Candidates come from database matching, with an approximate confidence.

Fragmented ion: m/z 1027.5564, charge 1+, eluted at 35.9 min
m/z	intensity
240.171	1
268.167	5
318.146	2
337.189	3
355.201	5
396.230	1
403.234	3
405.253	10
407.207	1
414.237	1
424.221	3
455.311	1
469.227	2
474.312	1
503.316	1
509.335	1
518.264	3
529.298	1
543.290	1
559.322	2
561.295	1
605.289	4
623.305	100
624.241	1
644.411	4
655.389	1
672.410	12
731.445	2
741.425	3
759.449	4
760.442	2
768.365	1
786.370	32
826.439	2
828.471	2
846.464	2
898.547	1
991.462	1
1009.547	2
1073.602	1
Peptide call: KLYPGLSSY (confident, 99%)
PTMs: none; Mass error: +10.2 ppm; Bonds covered: 6 of 8; Taxon: Homo sapiens; Neutral mass: 1026.549 Da; Order not fixed by the main ion series: K1-L2, P4-G5
Fragment annotation: y_4+ 469.227, y_6+ 623.305, y_7+ 786.370, b_3+ 405.253, b_5+ 559.322, b_6+ 672.410, b_7+ 759.449, b_8+ 846.464, y_6-H2O+ 605.289, y_7-H2O+ 768.365, b_6-NH3+ 655.389, b_7-H2O+ 741.425, b_8-H2O+ 828.471, a_6+ 644.411, a_7+ 731.445, parent-H2O+ 1009.547, int(PGL) 268.167, int(YPG) 318.146, int(PGLS) 355.201, b_7+ isotope 760.442

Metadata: This sample is of Homo sapiens origin. Experimental condition: material: pancreatic islets; clinical group: non-diabetic donor; treatment: none (untreated); extract: HLA class I-bound peptides (W6/32 immunoprecipitation). The analysis was done without digesting the sample with a protease. The instrument used was timsTOF SCP.